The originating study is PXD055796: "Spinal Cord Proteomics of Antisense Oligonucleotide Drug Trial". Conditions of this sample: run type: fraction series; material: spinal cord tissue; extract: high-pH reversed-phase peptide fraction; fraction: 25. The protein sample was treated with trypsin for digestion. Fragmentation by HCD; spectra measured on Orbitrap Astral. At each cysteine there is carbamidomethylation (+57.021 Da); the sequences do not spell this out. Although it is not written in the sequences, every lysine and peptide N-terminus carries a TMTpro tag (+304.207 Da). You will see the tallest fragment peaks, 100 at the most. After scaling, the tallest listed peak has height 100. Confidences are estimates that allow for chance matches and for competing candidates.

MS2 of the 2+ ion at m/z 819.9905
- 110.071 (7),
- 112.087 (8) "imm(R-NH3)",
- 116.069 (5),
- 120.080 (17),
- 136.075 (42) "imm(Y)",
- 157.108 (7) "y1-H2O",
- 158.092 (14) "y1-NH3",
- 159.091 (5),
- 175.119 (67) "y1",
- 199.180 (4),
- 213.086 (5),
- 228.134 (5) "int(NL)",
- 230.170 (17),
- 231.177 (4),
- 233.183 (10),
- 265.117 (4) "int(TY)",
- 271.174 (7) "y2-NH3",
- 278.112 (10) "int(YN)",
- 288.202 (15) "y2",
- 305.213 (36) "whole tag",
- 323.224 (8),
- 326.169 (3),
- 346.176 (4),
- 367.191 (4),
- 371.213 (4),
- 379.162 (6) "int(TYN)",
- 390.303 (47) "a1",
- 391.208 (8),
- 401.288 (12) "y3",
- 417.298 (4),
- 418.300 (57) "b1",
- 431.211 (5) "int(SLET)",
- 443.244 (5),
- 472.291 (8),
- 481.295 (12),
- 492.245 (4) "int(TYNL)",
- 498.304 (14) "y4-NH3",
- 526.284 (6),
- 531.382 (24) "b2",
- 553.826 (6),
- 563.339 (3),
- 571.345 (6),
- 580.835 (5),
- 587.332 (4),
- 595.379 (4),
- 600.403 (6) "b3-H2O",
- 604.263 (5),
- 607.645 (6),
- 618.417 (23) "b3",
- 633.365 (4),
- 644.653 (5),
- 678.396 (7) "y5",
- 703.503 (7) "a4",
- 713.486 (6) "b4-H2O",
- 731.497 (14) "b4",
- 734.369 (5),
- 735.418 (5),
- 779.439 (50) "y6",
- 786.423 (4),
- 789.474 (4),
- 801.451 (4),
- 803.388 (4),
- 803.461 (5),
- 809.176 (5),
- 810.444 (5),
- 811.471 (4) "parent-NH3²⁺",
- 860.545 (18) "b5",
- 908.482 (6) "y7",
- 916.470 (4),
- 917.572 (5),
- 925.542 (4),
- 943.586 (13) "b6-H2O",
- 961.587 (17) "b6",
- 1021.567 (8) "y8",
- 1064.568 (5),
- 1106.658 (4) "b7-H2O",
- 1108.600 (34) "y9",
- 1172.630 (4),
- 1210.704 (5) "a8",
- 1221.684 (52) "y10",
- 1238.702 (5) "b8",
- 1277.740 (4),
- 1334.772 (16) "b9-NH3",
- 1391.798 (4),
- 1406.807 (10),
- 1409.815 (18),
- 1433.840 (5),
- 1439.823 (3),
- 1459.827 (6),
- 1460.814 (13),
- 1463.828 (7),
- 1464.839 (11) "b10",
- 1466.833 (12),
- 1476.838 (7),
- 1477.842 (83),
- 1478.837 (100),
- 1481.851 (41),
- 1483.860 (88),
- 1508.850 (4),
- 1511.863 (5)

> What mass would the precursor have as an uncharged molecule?
The calculation (m/z − 1.00728) × 2 returns 1637.966 Da.

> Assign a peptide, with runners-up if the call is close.
IISLETYNLLR
Assignment confidence: near certain, 99%
Competing matches: none

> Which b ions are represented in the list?
b1, b2, b3, b4, b5, b6, b8 and b10.